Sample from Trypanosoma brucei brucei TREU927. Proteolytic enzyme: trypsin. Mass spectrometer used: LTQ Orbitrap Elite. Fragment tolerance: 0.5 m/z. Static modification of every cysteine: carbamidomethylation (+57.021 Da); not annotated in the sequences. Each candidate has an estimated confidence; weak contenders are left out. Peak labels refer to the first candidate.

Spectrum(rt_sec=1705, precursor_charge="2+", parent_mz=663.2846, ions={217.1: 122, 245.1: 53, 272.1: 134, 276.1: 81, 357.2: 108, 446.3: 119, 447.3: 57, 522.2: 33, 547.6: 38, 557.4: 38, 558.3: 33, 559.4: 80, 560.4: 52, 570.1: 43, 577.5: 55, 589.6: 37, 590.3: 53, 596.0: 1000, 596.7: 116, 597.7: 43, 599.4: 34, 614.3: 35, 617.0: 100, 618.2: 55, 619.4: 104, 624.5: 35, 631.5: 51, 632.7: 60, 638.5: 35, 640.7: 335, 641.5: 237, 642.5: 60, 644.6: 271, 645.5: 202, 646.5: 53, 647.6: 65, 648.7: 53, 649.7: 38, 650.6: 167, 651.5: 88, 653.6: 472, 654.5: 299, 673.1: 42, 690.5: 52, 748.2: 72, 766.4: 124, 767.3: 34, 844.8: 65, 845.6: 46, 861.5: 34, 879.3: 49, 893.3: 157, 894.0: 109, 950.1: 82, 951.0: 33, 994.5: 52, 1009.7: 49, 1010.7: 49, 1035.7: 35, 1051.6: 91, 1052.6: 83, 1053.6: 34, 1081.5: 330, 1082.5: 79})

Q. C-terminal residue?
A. Lysine, written K.

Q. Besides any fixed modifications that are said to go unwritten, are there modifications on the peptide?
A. No, nothing to report.

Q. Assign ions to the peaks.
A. y9 at 1081.5 | y6 at 766.4 | a2 at 217.1 | y2 at 276.1 | y9 M+1 at 1082.5 | b2 at 245.1 | y8 at 994.5 | y7 at 879.3 | y7-H2O at 861.5 | y6 M+1 at 767.3 | y4 at 522.2

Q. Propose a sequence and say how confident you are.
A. MISDLDEMDEK, almost certain, 99%

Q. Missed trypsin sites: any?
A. Count: 0.

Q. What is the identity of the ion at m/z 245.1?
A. The peak at m/z 245.1 is the ion b2, which here means the first 2 residues (MI), charge 1+.

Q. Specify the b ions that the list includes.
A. b2.